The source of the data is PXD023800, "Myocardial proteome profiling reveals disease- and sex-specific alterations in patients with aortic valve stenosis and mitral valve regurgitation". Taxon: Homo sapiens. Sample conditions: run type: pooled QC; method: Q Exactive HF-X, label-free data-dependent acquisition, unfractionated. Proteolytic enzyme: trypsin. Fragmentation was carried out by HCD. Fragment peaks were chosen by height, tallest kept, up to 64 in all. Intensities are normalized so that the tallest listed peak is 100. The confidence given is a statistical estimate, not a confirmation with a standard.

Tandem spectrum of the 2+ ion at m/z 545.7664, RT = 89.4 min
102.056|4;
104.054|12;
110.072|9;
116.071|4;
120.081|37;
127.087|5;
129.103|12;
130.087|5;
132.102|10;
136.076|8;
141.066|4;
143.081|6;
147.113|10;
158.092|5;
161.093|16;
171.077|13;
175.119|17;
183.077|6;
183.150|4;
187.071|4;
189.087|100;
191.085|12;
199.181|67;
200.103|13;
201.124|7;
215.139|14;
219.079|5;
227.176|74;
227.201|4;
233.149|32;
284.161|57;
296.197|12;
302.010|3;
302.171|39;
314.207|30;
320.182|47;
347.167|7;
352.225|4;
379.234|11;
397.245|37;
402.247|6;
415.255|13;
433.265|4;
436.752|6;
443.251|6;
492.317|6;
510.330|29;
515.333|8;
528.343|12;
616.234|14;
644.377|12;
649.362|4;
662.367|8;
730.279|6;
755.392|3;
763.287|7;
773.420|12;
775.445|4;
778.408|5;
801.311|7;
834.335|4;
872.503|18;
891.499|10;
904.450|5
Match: ADMEELVQR
Assignment confidence: 0.90
Alternative assignments: -
Formula: C44H75N13O17S | Theoretical neutral mass: 1089.5125 Da | Mass error: +5.3 ppm | Share of listed intensity explained: 9% | Source protein: Unconventional myosin-XVIIIb (MYO18B, Q8IUG5) | Precursor neutral mass: 1089.518 Da | Residues the ladder does not order: A1-D2, V7-Q8
Matched peaks: 102.056 Imm-E, 104.054 Imm-M, 158.092 y_1-NH3, 175.119 y_1, 187.071 b_2, 402.247 y_3, 515.333 y_4, 644.377 y_5, 755.392 y_6-H2O, 773.420 y_6, 904.450 y_7